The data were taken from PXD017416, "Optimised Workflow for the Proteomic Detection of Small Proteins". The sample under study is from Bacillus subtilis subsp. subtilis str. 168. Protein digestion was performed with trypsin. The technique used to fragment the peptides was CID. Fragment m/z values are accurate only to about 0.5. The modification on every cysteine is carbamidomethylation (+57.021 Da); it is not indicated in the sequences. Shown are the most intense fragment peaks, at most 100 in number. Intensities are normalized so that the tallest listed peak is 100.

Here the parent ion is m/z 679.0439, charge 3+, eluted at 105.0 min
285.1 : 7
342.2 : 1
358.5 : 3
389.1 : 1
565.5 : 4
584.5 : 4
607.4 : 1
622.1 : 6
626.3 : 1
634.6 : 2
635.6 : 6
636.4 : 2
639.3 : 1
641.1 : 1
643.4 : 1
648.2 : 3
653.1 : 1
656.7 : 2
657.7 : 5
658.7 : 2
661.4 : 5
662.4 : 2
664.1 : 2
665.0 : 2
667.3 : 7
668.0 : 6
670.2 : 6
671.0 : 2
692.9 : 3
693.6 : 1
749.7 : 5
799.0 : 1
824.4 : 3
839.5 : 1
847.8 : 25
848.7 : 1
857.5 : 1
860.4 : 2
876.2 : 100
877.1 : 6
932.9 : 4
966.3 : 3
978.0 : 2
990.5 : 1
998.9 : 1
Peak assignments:
- y12++, 692.9
- y13++, 749.7
- y15++, 847.8
- y15+++, 565.5
- y16++, 876.2
- y16+++, 584.5
- b3, 285.1
Best match: NGIGPVIDQPIRSLADIEK
Match confidence: probable
Modifications: none | Precursor mass error: -0.5 ppm | Protein's organism: Bacillus subtilis | Stretches of unproven order: N1-I3, P5-V6, D8-K19